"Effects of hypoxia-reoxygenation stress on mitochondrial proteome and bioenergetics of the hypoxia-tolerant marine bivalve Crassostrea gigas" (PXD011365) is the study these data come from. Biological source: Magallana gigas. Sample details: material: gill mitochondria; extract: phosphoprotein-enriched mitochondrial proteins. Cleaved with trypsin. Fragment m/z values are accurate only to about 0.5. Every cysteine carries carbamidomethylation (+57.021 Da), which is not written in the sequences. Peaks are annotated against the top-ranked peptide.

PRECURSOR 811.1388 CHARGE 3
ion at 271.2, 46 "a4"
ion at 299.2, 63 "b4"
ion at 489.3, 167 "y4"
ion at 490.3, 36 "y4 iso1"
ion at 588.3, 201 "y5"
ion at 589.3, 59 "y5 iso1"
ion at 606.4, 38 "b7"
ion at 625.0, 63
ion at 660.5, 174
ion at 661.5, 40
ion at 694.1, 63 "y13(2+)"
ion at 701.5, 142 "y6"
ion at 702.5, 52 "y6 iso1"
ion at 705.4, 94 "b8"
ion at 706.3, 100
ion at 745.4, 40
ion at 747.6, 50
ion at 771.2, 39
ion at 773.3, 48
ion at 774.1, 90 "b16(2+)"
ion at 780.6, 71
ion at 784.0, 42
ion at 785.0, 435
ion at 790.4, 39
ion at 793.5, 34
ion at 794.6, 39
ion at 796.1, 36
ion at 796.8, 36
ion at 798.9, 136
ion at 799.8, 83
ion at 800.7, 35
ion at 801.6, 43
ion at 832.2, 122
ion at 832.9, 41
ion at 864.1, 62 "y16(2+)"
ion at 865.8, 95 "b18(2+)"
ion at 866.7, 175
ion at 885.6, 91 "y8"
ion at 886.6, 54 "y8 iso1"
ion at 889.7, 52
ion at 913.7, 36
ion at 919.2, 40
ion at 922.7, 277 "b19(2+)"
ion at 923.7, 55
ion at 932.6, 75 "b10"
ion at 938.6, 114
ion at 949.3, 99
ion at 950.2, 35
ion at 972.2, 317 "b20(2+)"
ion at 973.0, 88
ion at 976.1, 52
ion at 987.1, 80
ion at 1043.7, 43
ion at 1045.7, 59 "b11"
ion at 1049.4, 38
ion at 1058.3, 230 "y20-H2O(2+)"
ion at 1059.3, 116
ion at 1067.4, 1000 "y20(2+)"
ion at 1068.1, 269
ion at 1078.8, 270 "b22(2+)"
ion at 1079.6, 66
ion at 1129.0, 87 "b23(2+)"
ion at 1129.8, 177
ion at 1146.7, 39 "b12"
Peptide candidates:
  AGGIPPLVNLLTGTNQALLVNVTR | 0.90
Calculated monoisotopic mass: 2430.3958 Da | Explained intensity: 53% | Measured neutral mass: 2430.395 Da | Order not shown by the fragments: A1-I4, P5-L7, N9-L10, G13-Q16, A17-L18, N21-V22